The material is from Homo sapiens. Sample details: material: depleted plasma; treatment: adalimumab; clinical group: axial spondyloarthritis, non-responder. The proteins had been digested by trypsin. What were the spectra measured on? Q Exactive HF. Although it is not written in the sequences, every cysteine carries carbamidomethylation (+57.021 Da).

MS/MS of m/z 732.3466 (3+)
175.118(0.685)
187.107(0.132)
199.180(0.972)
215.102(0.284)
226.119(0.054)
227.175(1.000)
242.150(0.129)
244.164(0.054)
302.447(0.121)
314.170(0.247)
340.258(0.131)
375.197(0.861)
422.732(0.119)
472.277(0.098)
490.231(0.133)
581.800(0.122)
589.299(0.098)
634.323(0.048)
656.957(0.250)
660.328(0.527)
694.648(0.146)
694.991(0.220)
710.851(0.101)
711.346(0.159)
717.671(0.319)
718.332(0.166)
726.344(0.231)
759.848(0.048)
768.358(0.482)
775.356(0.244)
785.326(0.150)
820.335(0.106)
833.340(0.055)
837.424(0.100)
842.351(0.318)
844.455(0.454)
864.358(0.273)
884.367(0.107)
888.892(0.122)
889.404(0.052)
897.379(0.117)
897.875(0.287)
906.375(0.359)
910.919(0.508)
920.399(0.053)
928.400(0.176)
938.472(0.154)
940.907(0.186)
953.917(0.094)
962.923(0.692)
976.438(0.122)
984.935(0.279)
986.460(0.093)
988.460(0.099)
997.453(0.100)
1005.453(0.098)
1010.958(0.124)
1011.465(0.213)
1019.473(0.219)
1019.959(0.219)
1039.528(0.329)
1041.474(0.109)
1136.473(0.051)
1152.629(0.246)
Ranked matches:
#1 ILLQGTPVAQMTEDAVDAER with a calcium ion in place of two protons (+37.947 Da) (unlocalised) [probable]
Assigned peaks: y1 at 175.118 | int. VD-CO at 187.107 | a2 at 199.180 | int. VD at 215.102 | b2 at 227.175 | int. LQ at 242.150 | b3 at 340.258 | y3 at 375.197 | y5 at 589.299 | y18 3+ at 656.957 | y6 at 660.328 | y19 3+ at 694.648 | p-H2O 3+ at 726.344 | y7 at 775.356 | y14 2+ at 785.326 | y16 2+ at 864.358 | y17 2+ at 928.400 | y18 2+ at 984.935 | y19 2+ at 1041.474 | b11 at 1152.629